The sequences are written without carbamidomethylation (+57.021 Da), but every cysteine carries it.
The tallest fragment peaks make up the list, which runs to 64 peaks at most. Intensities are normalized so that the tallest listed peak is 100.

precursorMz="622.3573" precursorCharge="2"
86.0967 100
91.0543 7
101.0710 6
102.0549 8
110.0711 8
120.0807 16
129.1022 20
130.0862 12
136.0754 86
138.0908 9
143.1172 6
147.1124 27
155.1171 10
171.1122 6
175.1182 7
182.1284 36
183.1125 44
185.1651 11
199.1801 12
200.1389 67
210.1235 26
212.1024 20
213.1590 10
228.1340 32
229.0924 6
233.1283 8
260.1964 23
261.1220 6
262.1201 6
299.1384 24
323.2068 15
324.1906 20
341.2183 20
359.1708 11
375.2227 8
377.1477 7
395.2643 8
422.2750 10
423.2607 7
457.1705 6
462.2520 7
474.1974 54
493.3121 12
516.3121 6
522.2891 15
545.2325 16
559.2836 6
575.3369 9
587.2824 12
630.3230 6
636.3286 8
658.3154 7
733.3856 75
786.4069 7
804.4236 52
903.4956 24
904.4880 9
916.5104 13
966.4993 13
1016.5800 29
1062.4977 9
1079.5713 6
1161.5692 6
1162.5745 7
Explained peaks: y1 at 147.11 | y2 at 260.20 | y3 at 375.22 | y4 at 522.29 | y5 at 636.33 | y6 at 733.39 | y7 at 804.42 | y8 at 903.50 | y9 at 1016.58 | b2 at 228.13 | b3 at 341.22 | y1-H2O at 129.10 | y1-NH3 at 130.09 | y7-H2O at 786.41 | b2-H2O at 210.12 | b3-H2O at 323.21 | b3-NH3 at 324.19 | b4-H2O at 422.28 | b4-NH3 at 423.26 | b5-H2O at 493.31 | b9-H2O at 966.50 | a1 at 101.07 | a2 at 200.14 | int VA-CO at 143.12 | int VA at 171.11 | int VL-CO at 185.17 | int PN at 212.10 | int VL at 213.16 | int NF at 262.12 | int PNF at 359.17 | int NFD at 377.15 | int PNFD at 474.20 | int PNFDI at 587.28 | L/I immonium at 86.10 | F immonium at 120.08
Candidate sequences:
1. QVLVAPNFDIK, probability 99%
Molecular formula: C58H94N14O16
Monoisotopic mass: 1242.6972 Da
Error: +2.3 ppm
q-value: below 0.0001
Organism: Mytilus edulis
Observed mass: 1242.700 Da
Order not shown by the fragments: Q1-V2

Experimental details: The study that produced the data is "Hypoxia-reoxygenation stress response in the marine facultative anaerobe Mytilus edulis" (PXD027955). The sample originates from Mytilus edulis. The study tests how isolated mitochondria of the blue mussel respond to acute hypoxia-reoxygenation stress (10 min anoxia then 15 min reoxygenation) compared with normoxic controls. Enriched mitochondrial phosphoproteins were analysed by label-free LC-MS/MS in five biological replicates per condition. Recorded for this sample: material: digestive gland mitochondria; extract: phosphoprotein enrichment; treatment: hypoxia-reoxygenation (10 min anoxia, 15 min reoxygenation). Enzyme: trypsin. The instrument was Q Exactive.